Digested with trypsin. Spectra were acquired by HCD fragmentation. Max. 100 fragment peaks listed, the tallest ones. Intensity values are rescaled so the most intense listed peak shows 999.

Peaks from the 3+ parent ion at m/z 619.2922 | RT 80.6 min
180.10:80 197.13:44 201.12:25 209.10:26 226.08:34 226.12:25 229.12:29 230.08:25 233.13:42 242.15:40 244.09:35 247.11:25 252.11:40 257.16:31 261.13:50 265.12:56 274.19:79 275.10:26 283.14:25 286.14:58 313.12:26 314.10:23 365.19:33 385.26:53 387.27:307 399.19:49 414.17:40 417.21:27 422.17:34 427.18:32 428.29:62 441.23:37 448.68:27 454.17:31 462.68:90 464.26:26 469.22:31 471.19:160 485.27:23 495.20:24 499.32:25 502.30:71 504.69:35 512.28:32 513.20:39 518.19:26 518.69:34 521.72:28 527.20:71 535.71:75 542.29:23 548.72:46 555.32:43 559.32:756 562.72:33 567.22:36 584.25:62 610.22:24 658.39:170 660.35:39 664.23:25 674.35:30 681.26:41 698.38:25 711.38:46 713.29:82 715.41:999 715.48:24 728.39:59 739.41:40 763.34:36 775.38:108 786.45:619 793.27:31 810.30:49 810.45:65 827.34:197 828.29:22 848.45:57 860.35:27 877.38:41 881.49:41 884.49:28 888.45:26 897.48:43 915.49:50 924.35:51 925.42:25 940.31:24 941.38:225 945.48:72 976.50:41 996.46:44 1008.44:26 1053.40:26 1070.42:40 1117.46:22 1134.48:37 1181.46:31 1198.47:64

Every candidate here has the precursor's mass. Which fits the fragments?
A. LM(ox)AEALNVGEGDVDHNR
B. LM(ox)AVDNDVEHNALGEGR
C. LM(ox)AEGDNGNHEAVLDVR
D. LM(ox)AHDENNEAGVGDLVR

Candidate D: LM(ox)AHDENNEAGVGDLVR. How many b and y ions match? 1 for A, 1 for B, 3 for C and 19 for D.

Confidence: very strong
Ion assignments: b(2)-CH4SO 197.13 | DL-CO internal 201.12 | AH internal 209.10 | EN-H2O internal 226.08 | DL internal 229.12 | a(2) 233.13 | EN internal 244.09 | y(2)-NH3 257.16 | b(2) 261.13 | y(2) 274.19 | GDL internal 286.14 | y(3) 387.27 | b(7)++ 414.17 | a(4) 441.23 | b(8)-NH3++ 462.68 | b(4) 469.22 | b(8)++ 471.19 | y(4)-NH3 485.27 | y(4) 502.30 | b(9)-NH3++ 527.20 | b(9)++ 535.71 | y(5)-NH3 542.29 | y(5) 559.32 | b(10)-NH3++ 562.72 | b(5) 584.25 | y(6) 658.39 | y(7)-NH3 698.38 | b(6) 713.29 | y(7) 715.41 | b(7)-CH4SO 763.34 | y(8) 786.45 | b(7)-NH3 810.30 | b(7) 827.34 | b(8)-CH4SO 877.38 | y(9)-H2O 897.48 | y(9) 915.49 | b(8)-NH3 924.35 | b(8) 941.38 | b(9)-NH3 1053.40 | b(9) 1070.42 | b(11)-CH4SO 1134.48 | b(11)-NH3 1181.46 | b(11) 1198.47